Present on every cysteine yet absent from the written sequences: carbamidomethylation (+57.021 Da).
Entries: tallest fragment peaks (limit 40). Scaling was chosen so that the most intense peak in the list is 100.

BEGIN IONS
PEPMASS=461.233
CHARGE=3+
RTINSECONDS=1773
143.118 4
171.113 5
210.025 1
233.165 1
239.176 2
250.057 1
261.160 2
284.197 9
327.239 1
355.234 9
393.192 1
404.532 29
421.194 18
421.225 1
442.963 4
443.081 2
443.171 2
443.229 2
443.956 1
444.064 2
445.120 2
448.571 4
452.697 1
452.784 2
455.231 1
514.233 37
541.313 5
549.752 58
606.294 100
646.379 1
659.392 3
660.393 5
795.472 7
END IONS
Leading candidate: GIIAWGDDEHLR
Estimated confidence: 90%
Could also be: none close
Molecular formula: C61H92N18O19 | Calculated monoisotopic mass: 1380.6786 Da | Explained intensity: 85% | Bonds covered: 4 of 11 | Observed mass: 1380.677 Da | Order not shown by the fragments: G1-I2, G6-R12
Explained peaks: 143.12 is a2, 171.11 is b2, 284.20 is b3, 327.24 is a4, 355.23 is b4, 404.53 is y10 3+, 421.19 is y7 2+, 455.23 is precursor-H2O 3+, 514.23 is y8 2+, 541.31 is b5, 549.75 is y9 2+, 606.29 is y10 2+

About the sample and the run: The sample was obtained from Staphylococcus aureus. Conditions of this sample: strain: USA300 JE2; material: cells; medium: tryptic soy agar with 100 mM MgCl2; time: 24 h growth; extract: streptavidin enrichment of probe-labelled proteins. The digest was prepared with trypsin. Setup: LTQ Orbitrap, CID.